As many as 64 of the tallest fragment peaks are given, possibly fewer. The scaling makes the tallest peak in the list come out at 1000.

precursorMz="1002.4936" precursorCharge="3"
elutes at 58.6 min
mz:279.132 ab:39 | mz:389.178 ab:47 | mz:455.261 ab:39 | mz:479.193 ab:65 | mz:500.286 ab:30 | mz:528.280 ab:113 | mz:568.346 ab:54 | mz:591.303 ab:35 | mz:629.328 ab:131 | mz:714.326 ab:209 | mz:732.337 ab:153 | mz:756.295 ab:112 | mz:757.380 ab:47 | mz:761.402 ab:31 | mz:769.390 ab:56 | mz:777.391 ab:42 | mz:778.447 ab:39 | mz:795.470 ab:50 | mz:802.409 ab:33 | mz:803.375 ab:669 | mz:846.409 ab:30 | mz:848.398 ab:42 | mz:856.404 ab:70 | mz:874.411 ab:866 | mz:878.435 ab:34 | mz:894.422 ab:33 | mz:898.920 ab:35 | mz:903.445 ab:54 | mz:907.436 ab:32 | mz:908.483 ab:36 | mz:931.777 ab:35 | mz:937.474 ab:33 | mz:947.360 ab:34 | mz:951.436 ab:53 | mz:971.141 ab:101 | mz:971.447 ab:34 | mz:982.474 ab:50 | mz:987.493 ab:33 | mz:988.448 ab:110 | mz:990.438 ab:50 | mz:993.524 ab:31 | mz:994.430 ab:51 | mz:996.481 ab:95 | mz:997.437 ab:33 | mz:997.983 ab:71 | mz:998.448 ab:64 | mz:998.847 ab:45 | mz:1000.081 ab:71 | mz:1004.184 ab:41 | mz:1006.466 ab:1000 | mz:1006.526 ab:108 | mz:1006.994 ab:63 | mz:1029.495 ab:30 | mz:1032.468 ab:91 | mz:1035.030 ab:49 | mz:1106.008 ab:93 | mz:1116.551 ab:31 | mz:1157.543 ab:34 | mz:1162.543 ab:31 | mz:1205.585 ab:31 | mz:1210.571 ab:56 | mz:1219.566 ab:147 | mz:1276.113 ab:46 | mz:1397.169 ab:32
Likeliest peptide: VLNQLNLFSEDDVDSAAEALNDM[Oxidation]PIKK, 60%; else anything else, 40%
Precursor neutral mass: 3004.459 Da
Labelled peaks: b4 455.261 | b5 568.346 | b7-NH3 778.447 | b7 795.470 | y25+++ 931.777 | precursor-H2O+++ 996.481 | y19++ 1032.468 | y20++ 1106.008 | y21++ 1162.543 | y22-H2O++ 1210.571 | y22++ 1219.566 | y23++ 1276.113 | y25++ 1397.169

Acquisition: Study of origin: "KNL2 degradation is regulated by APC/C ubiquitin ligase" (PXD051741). The analysed material came from Arabidopsis thaliana. Conditions of this sample: extract: IgG bead affinity purification, in-gel tryptic digest. Proteins were subjected to digestion with trypsin. Measurements were performed with maXis as the instrument.